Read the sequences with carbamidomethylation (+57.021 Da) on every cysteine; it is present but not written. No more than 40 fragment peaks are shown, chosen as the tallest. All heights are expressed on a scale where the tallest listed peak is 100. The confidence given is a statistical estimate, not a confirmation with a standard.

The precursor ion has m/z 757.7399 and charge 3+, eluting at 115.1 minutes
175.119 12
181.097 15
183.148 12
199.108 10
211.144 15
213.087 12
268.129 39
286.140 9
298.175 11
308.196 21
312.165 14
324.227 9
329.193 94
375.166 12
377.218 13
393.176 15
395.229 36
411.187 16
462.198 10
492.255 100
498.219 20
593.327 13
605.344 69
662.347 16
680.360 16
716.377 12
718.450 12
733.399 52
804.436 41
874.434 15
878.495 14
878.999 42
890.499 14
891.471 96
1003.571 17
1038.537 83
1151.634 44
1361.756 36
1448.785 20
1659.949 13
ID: [+42.0106]-STPTSPPISPLLFSAQLYPGR
Posterior probability: 99%
Close rivals: -
Modified residues: acetylation on the N-terminus; Elemental formula: C105H163N25O31; Theoretical neutral mass: 2270.1947 Da; Mass error: +1.4 ppm; Intensity explained: 84%; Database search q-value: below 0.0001; Source protein: Uncharacterized protein (SMACR_00206, A0A8S9A4A3); Species: Sordaria macrospora; Precursor neutral mass: 2270.198 Da; Stretches of unproven order: S1-S5, P6-I8, P10-L11, P19-G20
Fragment annotation: y4 at 492.255, y8 at 891.471, y3 at 329.193, y9 at 1038.537, y5 at 605.344, y6 at 733.399, y10 at 1151.634, y7 at 804.436, internal PTS-H2O at 268.129, y12 at 1361.756, internal SPPI at 395.229, internal PPI at 308.196, y13 at 1448.785, b5-H2O at 498.219, b4-H2O at 411.187, y8-NH3 at 874.434, internal PI at 211.144, internal TP-H2O at 181.097, y16(2+) at 878.495, y3-NH3 at 312.165, internal PTSPPI at 593.327, internal PI-CO at 183.148, y1 at 175.119, b2-H2O at 213.087, y6-NH3 at 716.377, internal PIS at 298.175, internal TP at 199.108, internal PTS at 286.140, internal PLL at 324.227

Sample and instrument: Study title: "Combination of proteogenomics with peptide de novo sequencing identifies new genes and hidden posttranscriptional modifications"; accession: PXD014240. Species: Sordaria macrospora. Recorded for this sample: strain: R19027 (wild type); genotype: wild type; genome: PRJNA391581; material: mycelium; time: 7 days; medium: BMM liquid medium; method: trypsin digestion, pH 8. For digestion, trypsin was used.